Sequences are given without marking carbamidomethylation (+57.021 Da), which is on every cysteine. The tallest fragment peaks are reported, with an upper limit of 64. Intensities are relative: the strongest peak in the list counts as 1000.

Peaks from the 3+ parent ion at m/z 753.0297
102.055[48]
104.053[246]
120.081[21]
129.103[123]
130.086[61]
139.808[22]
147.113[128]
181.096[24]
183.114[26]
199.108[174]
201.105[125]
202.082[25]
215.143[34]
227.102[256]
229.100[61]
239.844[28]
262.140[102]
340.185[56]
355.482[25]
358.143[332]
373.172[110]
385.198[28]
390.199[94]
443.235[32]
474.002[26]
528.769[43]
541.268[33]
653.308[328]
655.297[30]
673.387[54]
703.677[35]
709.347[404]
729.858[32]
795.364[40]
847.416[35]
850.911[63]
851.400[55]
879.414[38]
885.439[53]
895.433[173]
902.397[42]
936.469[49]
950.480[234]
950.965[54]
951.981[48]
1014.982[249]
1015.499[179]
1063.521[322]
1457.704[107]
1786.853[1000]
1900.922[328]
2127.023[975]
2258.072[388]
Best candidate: MPEISNQCQQRPDVAIQDK [very strong]
Elemental formula: C92H153N29O33S2; Mass error: +2.0 ppm; Matched intensity: 57%; Bond coverage: 10 of 18; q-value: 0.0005; Measured neutral mass: 2256.067 Da
Annotation: [(147.113, "y1"), (262.140, "y2"), (390.199, "y3"), (673.387, "y6"), (443.235, "y8^2"), (1457.704, "y12"), (1786.853, "y15"), (950.480, "y16^2"), (1014.982, "y17^2"), (1063.521, "y18^2"), (709.347, "y18^3"), (229.100, "b2"), (358.143, "b3"), (129.103, "y1-H2O"), (130.086, "y1-NH3"), (373.172, "y3-NH3"), (201.105, "a2"), (199.108, "internal PE-CO"), (202.082, "internal SN"), (227.102, "internal PE"), (340.185, "internal PEI"), (102.055, "imm. E"), (104.053, "imm. M")]

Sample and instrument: The sample was taken from Drosophila melanogaster. The protein sample was treated with trypsin for digestion. MS instrument: Q Exactive.